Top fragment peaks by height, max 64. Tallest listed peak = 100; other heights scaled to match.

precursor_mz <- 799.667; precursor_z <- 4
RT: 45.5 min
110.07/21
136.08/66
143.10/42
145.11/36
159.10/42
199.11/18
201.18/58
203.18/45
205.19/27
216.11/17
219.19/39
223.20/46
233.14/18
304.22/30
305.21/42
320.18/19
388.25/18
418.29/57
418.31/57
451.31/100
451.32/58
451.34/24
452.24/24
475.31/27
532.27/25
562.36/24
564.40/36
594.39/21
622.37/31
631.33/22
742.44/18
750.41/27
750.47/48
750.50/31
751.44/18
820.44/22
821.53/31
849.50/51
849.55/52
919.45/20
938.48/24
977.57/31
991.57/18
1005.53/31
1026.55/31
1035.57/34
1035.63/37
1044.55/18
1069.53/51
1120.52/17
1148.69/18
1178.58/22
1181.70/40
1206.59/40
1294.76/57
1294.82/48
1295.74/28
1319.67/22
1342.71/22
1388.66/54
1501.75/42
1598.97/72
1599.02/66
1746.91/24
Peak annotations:
451.32,y1
742.44,y3
452.24,b1
1069.53,b7
1206.59,b8
1319.67,b9
1746.91,b13
938.48,b14^2+
1026.55,y6-18
1005.53,b7-64
1178.58,a8
110.07,imm. H
136.08,imm. Y
305.21,whole tag
Best match: [iTRAQ8plex]-M[Oxidation]FLGDNAHLSIINEYLSQSYQK[iTRAQ8plex]
Confidence in the match: 0.90
Explained intensity: 21%
Bond coverage: 8 of 21
Precursor neutral mass: 3194.639 Da

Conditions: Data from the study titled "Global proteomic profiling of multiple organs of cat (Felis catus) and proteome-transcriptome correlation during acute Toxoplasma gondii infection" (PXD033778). Source organism: Felis catus. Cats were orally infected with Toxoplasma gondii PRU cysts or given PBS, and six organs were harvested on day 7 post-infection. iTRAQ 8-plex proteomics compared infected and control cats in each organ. Conditions of this sample: time: 7 days post-infection. Proteolysis: trypsin. These spectra were measured on TripleTOF 5600.